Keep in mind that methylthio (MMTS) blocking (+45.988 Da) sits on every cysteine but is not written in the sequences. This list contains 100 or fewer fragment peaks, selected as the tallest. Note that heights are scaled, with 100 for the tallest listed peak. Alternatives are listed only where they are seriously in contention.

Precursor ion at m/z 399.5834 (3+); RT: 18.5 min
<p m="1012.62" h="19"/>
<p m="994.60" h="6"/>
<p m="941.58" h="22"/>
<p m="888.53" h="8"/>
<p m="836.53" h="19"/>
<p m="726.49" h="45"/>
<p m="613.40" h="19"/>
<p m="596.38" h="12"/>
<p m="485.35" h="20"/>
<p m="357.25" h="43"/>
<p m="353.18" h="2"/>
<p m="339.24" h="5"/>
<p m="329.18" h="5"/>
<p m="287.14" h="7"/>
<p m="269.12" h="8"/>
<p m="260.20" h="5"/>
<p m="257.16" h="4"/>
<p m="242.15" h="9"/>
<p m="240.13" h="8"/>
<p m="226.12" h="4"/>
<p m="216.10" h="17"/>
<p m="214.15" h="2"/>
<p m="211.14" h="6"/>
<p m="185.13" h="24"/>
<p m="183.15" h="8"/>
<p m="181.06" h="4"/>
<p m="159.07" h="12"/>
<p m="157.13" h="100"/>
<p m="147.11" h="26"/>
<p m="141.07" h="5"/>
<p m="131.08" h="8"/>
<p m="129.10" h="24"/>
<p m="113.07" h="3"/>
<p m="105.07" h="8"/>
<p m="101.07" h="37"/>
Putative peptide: ALASQLQKPIK, probability 99%
Mods: none | Calculated monoisotopic mass: 1195.7289 Da | Error: -0.4 ppm | Share of listed intensity explained: 81% | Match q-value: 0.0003
Fragment ions: 147.11 -> y(1) | 260.20 -> y(2) | 357.25 -> y(3) | 485.35 -> y(4) | 613.40 -> y(5) | 726.49 -> y(6) | 941.58 -> y(8) | 1012.62 -> y(9) | 185.13 -> b(2) | 339.24 -> y(3)-H2O | 596.38 -> y(5)-NH3 | 994.60 -> y(9)-H2O | 157.13 -> a(2) | 183.15 -> int(PI-CO) | 211.14 -> int(PI) | 214.15 -> int(QL-CO) | 216.10 -> int(SQ) | 242.15 -> int(QL) | 257.16 -> int(QK) | 269.12 -> int(ASQ-H2O) | 287.14 -> int(ASQ) | 329.18 -> int(SQL) | 101.07 -> imm Q

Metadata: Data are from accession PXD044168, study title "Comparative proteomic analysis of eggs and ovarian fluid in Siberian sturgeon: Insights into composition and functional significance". Biological source: Acipenser baerii. Comparative proteomic study of eggs and ovarian fluid collected from the same five hormonally stimulated Siberian sturgeon females in the spawning season. The aim was to characterise the protein composition of both materials and identify differentially abundant proteins and their functions. Enzyme used for proteolysis: trypsin. Instrument = Orbitrap Exploris 480.